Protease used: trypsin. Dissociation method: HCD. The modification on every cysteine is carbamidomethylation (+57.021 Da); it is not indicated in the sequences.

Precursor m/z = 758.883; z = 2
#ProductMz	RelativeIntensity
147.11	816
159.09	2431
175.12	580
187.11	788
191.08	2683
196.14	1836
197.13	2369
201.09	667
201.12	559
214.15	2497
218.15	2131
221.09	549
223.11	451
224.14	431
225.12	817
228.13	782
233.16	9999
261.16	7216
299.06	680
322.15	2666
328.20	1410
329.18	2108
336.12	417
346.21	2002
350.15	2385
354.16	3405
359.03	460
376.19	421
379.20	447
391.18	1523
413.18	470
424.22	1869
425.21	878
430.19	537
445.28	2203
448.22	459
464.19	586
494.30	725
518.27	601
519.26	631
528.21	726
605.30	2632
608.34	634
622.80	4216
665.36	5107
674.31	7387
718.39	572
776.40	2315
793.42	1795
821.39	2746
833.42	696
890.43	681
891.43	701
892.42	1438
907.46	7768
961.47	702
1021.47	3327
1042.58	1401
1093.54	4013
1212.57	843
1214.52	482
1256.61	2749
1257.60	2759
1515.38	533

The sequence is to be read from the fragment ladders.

The precursor ion at m/z 758.883 carries charge 2+, so its neutral mass is 1515.751 Da.

y series (read from the C-terminus; start 19.018, water plus a proton):
y1 147.11: +128.09 = K
y2 218.15: +71.04 = A
y3 346.21: +128.06 = Q
y4 445.28: +99.07 = V
y5 608.34: +163.06 = Y
y6 665.36: +57.02 = G
y7 793.42: +128.06 = Q
y8 907.46: +114.04 = N
y9 1093.54: +186.08 = W
y10 1256.61: +163.07 = Y
MH+ minus the last y ion: 260.15 = a gap that fits F + L/I (order open)

b series from the N-terminal end, starting value H+ (1.007):
b2 261.16: +260.15 = a gap that fits F + L/I (order open)
b3 424.22: +163.06 = Y

These steps get as far as <gap 260.15>YWNQGYVQAK, leaving the gaps open.

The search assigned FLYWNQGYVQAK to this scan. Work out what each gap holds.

260.15 = FL (calculated 260.152)
Whole peptide: calculated 1515.751 Da, measured 1515.751.

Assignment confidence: 0.99
Marked peaks: 147.11 (y1), 159.09 (imm(W)), 201.12 (y2-NH3), 218.15 (y2), 221.09 (internal-GY), 228.13 (internal-VQ), 233.16 (a2), 261.16 (b2), 322.15 (internal-YW-CO), 328.20 (y3-H2O), 329.18 (y3-NH3), 346.21 (y3), 350.15 (internal-YW), 424.22 (b3), 445.28 (y4), 464.19 (internal-YWN), 608.34 (y5), 665.36 (y6), 776.40 (y7-NH3), 793.42 (y7), 890.43 (y8-NH3), 891.43 (y8-NH3 isotope), 907.46 (y8), 1093.54 (y9), 1256.61 (y10)